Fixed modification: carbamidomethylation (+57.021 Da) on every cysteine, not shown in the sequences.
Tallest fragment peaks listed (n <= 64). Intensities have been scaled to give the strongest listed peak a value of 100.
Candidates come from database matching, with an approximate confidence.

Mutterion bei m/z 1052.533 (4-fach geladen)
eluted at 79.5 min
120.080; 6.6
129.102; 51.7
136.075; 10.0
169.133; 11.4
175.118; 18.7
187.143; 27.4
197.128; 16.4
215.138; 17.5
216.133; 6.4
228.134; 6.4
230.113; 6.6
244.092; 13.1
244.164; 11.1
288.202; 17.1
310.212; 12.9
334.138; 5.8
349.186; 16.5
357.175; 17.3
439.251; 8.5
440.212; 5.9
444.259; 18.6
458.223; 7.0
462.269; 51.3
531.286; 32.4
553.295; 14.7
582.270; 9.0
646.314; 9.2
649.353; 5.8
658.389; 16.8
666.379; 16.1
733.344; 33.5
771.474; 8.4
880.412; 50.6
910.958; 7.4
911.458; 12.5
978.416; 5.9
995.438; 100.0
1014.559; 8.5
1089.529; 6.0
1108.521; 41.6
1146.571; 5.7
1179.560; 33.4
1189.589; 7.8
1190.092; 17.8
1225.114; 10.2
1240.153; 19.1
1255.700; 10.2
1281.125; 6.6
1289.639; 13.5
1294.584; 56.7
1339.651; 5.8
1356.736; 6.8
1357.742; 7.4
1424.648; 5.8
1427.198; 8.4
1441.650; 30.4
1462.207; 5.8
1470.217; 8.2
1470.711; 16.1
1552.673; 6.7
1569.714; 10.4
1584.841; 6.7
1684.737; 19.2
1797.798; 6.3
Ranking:
* RDRELDLRGYKIPVIENLGATLDQFDAIDFSDNEIR: 90%
Modifications: none
Chemical formula: C184H292N52O61
Theoretical neutral mass: 4206.1345 Da
Protein match: U2 small nuclear ribonucleoprotein A' (SNRPA1, P09661)
Protein positions: 20-55
Fragment annotation: 120.080 imm. F | 136.075 imm. Y | 169.133 int. PV-CO | 175.118 y(1) | 187.143 int. TL-CO | 197.128 int. PV | 215.138 int. TL | 228.134 int. NL | 230.113 int. GAT | 244.092 int. EN | 288.202 y(2) | 310.212 int. IPV | 334.138 int. FDA | 349.186 int. GYK | 357.175 int. IEN | 439.251 int. PVIE | 458.223 int. TLDQ | 462.269 int. GYKI | 531.286 y(4) | 553.295 int. PVIEN | 646.314 y(5) | 666.379 int. PVIENL | 733.344 y(6) | 880.412 y(7) | 978.416 y(8)-NH3 | 995.438 y(8) | 1108.521 y(9) | 1179.560 y(10) | 1294.584 y(11) | 1441.650 y(12) | 1552.673 y(13)-NH3 | 1569.714 y(13) | 1684.737 y(14)

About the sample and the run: Sample origin: Homo sapiens. Conditions of this sample: clinical group: histologically normal; time: fetal; material: testis; extract: basic reversed-phase peptide fractionation; method: basic reversed-phase fractionation, LTQ Orbitrap Elite; fraction: 21. The fragments were produced by HCD.